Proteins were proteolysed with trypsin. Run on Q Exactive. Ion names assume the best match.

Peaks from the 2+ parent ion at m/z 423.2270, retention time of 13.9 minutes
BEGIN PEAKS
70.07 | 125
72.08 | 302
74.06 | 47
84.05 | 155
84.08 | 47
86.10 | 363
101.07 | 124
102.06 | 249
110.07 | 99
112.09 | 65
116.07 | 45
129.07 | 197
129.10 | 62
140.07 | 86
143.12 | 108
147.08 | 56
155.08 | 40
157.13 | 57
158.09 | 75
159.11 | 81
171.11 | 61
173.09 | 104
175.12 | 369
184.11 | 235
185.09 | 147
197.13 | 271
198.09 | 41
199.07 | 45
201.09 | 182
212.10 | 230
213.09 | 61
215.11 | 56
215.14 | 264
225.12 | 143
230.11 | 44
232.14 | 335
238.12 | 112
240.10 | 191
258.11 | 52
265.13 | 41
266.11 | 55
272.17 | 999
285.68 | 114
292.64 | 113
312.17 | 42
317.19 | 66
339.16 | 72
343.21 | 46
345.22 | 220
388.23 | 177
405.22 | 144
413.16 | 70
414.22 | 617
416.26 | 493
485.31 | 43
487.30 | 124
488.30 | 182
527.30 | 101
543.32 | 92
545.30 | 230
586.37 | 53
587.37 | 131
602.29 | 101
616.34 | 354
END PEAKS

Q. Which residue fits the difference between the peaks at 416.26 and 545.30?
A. The step is 129.04; glutamate (E) has residue mass 129.04 and matches it.

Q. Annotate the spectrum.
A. 175.12 y1; 232.14 y2; 345.22 y3; 416.26 y4; 545.30 y5; 616.34 y6; 230.11 b2; 158.09 y1-NH3; 215.11 y2-NH3; 527.30 y5-H2O; 212.10 b2-H2O; 213.09 b2-NH3; 413.16 b4-NH3; 101.07 a1; 414.22 precursor-H2O^2+; 74.06 imm. T; 84.05 imm. E-H2O; 86.10 imm. L/I; 102.06 imm. E; 112.09 imm. R-NH3

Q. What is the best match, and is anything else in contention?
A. QTAEALGR - 99%
Likely co-fragmented peptide: EQVVAAAR (2+), giving 258.11 b2; 317.19 y3; 388.23 y4; 487.30 y5; 586.37 y6